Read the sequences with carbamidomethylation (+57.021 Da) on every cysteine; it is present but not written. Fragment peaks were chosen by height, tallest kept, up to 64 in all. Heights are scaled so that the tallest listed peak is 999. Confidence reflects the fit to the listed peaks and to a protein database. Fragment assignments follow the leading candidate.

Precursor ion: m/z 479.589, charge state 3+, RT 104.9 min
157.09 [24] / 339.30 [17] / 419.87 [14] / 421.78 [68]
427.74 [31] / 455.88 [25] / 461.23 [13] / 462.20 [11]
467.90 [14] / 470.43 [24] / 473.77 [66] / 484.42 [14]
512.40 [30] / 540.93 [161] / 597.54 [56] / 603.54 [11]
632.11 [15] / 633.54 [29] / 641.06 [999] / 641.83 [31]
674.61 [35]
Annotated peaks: 427.74 -> y(10)+++ | 470.43 -> b(5)+ | 473.77 -> precursor-H2O+++ | 540.93 -> y(8)++ | 597.54 -> y(9)++ | 641.06 -> y(10)++
ID: GVSLLEAYDKWR (confidence 99%)
Modifications: none
Calculated monoisotopic mass: 1435.7460 Da
Explained intensity: 79%
Backbone bonds with an ion: 4 of 11
Observed mass: 1435.745 Da

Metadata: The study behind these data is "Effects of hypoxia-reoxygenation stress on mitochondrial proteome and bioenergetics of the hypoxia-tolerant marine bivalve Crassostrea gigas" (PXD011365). This sample is of Magallana gigas origin. Gill mitochondria isolated; total proteins separated by 1D PAGE and in-gel trypsin digested (LTQ Orbitrap Classic), or phosphoproteins enriched with Pro-Q Diamond, short 1D PAGE cleanup, in-gel digestion, StageTips; C18 nanoLC, data-dependent CID MS/MS on LTQ Orbitrap Velos. Sample details: material: gill mitochondria; extract: phosphoprotein-enriched mitochondrial proteins. Digestion: trypsin. Frag. method: CID. Fragment masses are of low resolution, good to about 0.5 m/z.